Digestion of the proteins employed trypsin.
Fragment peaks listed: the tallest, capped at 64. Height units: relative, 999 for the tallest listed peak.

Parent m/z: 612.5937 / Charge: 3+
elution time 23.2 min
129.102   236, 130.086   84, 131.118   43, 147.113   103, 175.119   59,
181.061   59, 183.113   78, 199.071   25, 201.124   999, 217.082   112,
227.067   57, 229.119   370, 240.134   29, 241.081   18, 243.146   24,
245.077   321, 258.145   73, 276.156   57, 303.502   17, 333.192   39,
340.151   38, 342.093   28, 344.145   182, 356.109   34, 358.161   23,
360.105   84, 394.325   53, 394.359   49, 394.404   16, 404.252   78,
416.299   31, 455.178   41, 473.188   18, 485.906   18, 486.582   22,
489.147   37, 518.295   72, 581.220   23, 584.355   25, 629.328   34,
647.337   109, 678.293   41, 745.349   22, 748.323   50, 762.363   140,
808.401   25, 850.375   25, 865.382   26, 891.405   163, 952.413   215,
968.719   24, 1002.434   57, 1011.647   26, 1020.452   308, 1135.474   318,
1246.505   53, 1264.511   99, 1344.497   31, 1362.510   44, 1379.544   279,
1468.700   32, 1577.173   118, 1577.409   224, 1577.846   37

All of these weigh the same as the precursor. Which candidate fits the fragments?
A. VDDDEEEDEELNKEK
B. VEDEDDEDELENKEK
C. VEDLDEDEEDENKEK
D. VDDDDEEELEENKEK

Choice C, VEDLDEDEEDENKEK. How many b and y ions does each candidate match? 4 for A, 8 for B, 13 for C and 5 for D.

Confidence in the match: 99%
Fragment assignments: a2 = 201.124 | b2 = 229.119 | internal-ED = 245.077 | y9 = 1135.474 | y8 = 1020.452 | y11 = 1379.544 | y1-H2O = 129.102 | b3 = 344.145 | y7 = 891.405 | y6 = 762.363 | internal-ED-CO = 217.082 | y5 = 647.337 | y1 = 147.113 | y10 = 1264.511 | internal-DED = 360.105 | y1-NH3 = 130.086 | y3 = 404.252 | y2-H2O = 258.145 | y4 = 518.295 | internal-ED-H2O = 227.067 | y2 = 276.156 | y8-H2O = 1002.434 | y10-H2O = 1246.505 | y11-NH3 = 1362.510 | internal-EDL-H2O = 340.151 | internal-DEDE = 489.147 | y5-H2O = 629.328 | internal-DED-H2O = 342.093 | internal-NK = 243.146 | internal-EDL = 358.161 | internal-EDLD = 473.188